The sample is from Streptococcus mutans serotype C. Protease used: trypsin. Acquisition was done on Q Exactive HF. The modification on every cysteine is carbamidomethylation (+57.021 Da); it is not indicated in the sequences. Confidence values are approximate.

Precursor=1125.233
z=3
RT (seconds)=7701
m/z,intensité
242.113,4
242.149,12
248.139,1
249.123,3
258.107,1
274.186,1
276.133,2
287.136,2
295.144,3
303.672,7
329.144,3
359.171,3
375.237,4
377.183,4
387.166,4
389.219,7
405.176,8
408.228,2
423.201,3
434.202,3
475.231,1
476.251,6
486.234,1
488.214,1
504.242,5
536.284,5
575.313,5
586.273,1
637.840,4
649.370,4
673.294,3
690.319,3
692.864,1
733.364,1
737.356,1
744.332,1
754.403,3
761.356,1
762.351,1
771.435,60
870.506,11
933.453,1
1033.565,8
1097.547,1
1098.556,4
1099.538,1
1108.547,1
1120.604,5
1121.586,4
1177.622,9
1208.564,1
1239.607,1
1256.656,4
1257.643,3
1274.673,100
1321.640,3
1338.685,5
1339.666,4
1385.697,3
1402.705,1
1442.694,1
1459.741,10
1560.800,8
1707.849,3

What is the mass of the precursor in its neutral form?
(m/z − 1.00728) × 3 = 3372.677 Da.

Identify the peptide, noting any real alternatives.
  IQFFLSQNFNVAEQFTGQPGSYVPVAETVR [0.99]

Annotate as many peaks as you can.
y2 274.19
y3 375.24
y5 575.31
y7 771.44
y8 870.51
y9 1033.57
y10 1120.60
y11 1177.62
y12 1274.67
y12 2+ 637.84
y14 1459.74
y15 1560.80
y16 1707.85
b2 242.15
b3 389.22
b4 536.28
b5 649.37
b10 1239.61
b11 1338.69
y7-NH3 754.40
y12-H2O 1256.66
y12-NH3 1257.64
y13-NH3 1385.70
y13-H2O 2+ 692.86
b9-NH3 1108.55
b11-NH3 1321.64
int. PGS 242.11
int. QF-CO 248.14
int. FT 249.12
int. EQ 258.11
int. QF 276.13
int. TGQ 287.14
int. FF 295.14
int. AEQ 329.14
int. QFT-H2O 359.17
int. QFT 377.18
int. EQF-H2O 387.17
int. EQF 405.18
int. FFL 408.23
int. QFF 423.20
int. QFTG 434.20
int. NFNV 475.23
int. FLSQ 476.25
int. PGSYV 504.24

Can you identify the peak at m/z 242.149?
What appears at m/z 242.149 is b2, namely the first 2 residues (IQ), charge 1+.